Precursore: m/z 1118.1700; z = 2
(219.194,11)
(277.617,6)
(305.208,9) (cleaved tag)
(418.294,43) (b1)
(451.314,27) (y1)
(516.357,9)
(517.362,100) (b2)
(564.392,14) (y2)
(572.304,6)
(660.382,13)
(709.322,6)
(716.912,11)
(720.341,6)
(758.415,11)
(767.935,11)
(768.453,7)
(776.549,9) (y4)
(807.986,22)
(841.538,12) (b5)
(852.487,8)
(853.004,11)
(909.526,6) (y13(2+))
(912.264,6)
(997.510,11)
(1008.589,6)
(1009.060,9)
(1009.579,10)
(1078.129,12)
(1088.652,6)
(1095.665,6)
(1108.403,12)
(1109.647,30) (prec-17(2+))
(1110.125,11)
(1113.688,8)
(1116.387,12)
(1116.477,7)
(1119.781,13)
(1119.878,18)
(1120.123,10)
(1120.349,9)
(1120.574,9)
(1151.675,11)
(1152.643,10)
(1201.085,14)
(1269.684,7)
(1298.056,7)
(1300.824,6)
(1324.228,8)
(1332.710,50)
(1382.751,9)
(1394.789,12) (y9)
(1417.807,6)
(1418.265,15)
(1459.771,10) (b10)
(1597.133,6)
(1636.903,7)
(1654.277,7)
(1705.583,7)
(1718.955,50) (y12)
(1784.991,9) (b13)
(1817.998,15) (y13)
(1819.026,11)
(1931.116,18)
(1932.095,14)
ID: (+304.21)-IVPNIWTESDIVLK(+304.21) (prob. 0.90)
PTMs: an iTRAQ 8-plex tag on the N-terminus and an iTRAQ 8-plex tag on K14
Monoisotopic mass: 2234.3136 Da
Explained intensity: 40%
Bonds covered: 6 of 13
Source protein: proton-translocating NAD(P)(+) transhydrogenase (PTTT1_LOCUS33741, A0A8J9T9P8)
Protein positions: 109-122
Protein's organism: Phaeodactylum tricornutum
Neutral mass: 2234.325 Da

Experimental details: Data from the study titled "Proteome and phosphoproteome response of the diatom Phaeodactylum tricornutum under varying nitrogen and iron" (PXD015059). Organism(s): Phaeodactylum tricornutum. Sample details: material: cells. Digestion: trypsin. Measured on LTQ Orbitrap Velos.